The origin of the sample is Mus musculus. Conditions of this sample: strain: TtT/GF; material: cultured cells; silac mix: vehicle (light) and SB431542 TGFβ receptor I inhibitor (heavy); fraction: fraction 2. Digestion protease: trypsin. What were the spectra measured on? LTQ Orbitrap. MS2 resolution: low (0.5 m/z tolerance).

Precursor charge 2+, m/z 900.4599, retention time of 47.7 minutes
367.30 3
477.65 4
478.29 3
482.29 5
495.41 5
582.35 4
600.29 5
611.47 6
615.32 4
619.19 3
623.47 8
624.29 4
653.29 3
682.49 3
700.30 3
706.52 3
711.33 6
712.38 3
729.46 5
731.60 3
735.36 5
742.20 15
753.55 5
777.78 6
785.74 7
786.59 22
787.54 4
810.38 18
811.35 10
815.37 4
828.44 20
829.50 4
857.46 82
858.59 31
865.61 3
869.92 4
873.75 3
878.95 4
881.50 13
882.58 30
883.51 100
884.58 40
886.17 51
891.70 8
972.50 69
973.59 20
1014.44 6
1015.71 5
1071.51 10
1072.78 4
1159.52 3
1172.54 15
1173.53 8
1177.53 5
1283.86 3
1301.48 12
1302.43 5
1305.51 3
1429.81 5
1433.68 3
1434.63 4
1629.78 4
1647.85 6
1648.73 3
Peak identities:
m/z 367.30: y(3) +TIK[Label:13C(6)]
m/z 495.41: y(4) +Q
m/z 623.47: y(5) +Q
m/z 972.50: y(8) +ADY
m/z 1071.51: y(9) +V
m/z 1172.54: y(10) +T
m/z 1301.48: y(11) +E
m/z 1429.81: y(12) +Q
m/z 729.46: b(7)
m/z 828.44: b(8) +V
m/z 1014.44: b(10) +AD
m/z 1177.53: b(11) +Y
m/z 1305.51: b(12) +Q
m/z 1433.68: b(13) +Q
m/z 1647.85: b(15) +TI
m/z 883.51: y(7)-H2O
m/z 742.20: y(13)-H2O^2
m/z 482.29: b(5)-NH3
m/z 711.33: b(7)-H2O
m/z 810.38: b(8)-H2O
m/z 881.50: b(9)-H2O
m/z 882.58: b(9)-NH3
m/z 1159.52: b(11)-H2O
m/z 1629.78: b(15)-H2O
m/z 600.29: a(6)
m/z 786.59: y(6) or y(14)^2
m/z 891.70: precursor-H2O^2
m/z 624.29: y(5) M+1
m/z 829.50: b(8) M+1
m/z 884.58: y(7)-H2O M+1
m/z 973.59: y(8) M+1
m/z 1173.53: y(10) M+1
m/z 1302.43: y(11) M+1
m/z 1648.73: b(15) M+1
Peptide candidates:
- VEAAQETVADYQQTIK[Label:13C(6)] (prob. 0.99)
Modified residues: a heavy SILAC label on K16 | Chemical formula: C71[13C]6H124N20O29 | Theoretical neutral mass: 1798.9044 Da | Mass error: +0.4 ppm | Intensity explained: 64% | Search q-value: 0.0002 | Protein match: Dynactin subunit 1 (Dctn1, O08788) | Protein positions: 503-518 | Neutral mass: 1798.905 Da | Order not fixed by the main ion series: V1-A4, A9-D10, T14-I15